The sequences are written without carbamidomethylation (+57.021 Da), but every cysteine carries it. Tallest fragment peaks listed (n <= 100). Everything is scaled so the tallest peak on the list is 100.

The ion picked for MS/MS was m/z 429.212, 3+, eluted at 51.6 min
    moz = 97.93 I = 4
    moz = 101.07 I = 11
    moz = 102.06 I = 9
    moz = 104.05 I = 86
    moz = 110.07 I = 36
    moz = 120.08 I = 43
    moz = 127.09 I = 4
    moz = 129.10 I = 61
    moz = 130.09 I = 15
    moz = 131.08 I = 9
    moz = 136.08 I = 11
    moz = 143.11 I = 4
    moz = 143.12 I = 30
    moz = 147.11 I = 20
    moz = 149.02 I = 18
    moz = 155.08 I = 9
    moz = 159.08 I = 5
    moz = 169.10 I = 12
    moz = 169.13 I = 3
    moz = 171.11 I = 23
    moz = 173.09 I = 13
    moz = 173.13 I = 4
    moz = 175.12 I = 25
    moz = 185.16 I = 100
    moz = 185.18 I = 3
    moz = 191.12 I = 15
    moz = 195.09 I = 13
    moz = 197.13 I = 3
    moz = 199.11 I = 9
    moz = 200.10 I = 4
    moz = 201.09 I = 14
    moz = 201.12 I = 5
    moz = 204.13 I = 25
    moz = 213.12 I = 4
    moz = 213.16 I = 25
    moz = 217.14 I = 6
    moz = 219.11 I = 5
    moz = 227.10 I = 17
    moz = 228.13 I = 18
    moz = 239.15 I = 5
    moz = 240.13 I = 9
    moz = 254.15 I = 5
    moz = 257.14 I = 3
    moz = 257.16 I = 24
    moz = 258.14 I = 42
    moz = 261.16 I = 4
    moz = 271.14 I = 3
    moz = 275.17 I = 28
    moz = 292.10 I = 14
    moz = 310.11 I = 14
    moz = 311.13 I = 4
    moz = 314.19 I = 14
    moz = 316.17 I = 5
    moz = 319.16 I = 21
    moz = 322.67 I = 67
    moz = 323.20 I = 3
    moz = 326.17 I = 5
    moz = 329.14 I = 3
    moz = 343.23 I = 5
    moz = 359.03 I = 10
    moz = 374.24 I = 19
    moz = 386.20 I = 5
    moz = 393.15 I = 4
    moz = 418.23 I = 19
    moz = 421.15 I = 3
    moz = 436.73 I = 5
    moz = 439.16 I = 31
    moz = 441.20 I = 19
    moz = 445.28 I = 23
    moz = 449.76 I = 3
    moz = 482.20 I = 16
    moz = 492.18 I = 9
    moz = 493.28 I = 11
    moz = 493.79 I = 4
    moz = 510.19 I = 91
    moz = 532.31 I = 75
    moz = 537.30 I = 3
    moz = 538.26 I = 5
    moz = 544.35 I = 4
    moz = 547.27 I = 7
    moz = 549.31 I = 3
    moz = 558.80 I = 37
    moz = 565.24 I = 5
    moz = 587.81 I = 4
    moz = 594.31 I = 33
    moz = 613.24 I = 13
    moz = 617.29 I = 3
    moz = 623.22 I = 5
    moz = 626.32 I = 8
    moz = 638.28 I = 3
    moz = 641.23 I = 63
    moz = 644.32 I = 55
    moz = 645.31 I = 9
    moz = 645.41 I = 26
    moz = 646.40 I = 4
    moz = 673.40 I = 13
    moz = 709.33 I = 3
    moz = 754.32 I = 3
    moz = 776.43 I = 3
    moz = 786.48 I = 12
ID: HGDEAMLSAVQK
How sure: almost certain, 99%
Could also be: n/a
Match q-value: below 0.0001
Protein match: Aminopeptidase (NEMVEDRAFT_v1g240852, A7RUV9)
Precursor neutral mass: 1284.614 Da
Fragment annotation:
510.19	b5
104.05	immonium M
532.31	y5
641.23	b6
129.10	y1-H2O
258.14	y2-NH3
110.07	immonium H
439.16	b4
275.17	y2
257.16	y2-H2O
445.28	y4
147.11	y1
374.24	y3
482.20	a5
130.09	y1-NH3
292.10	b3-H2O
310.11	b3
613.24	a6
195.09	b2
101.07	immonium Q
492.18	b5-H2O
102.06	immonium E
316.17	internal AML
386.20	internal SAVQ
623.22	b6-H2O
323.20	y6²⁺
754.32	b7
421.15	b4-H2O
776.43	y7

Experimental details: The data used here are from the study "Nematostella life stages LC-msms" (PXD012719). In terms of species, the sample is from Nematostella vectensis. Cleavage enzyme: trypsin. Acquisition: HCD on Q Exactive.